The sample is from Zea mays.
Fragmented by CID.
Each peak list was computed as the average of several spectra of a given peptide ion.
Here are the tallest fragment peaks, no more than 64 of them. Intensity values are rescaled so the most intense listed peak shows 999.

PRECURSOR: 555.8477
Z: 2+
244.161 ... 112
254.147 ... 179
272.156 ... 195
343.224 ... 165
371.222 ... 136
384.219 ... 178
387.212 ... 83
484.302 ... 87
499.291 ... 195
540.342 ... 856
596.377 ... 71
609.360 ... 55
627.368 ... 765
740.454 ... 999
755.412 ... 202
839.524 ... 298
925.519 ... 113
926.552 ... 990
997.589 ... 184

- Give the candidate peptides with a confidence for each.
  1) LASVLSPAKPK 0.99

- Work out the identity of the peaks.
  244.161 -> y2, 254.147 -> b3-18, 272.156 -> b3, 343.224 -> a4, 371.222 -> b4, 384.219 -> internal SPAK, 387.212 -> internal SVLS, 484.302 -> b5, 499.291 -> y10^2+, 540.342 -> y5, 609.360 -> y6-18, 627.368 -> y6, 740.454 -> y7, 839.524 -> y8, 926.552 -> y9, 997.589 -> y10

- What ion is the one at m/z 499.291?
  The signal at m/z 499.291 is annotated y10^2+: the last 10 residues (ASVLSPAKPK), charge 2+.

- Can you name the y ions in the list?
  y2, y5, y6, y7, y8, y9 and y10.

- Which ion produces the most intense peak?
  For m/z 740.454, the assignment is y7: the last 7 residues (LSPAKPK), charge 1+.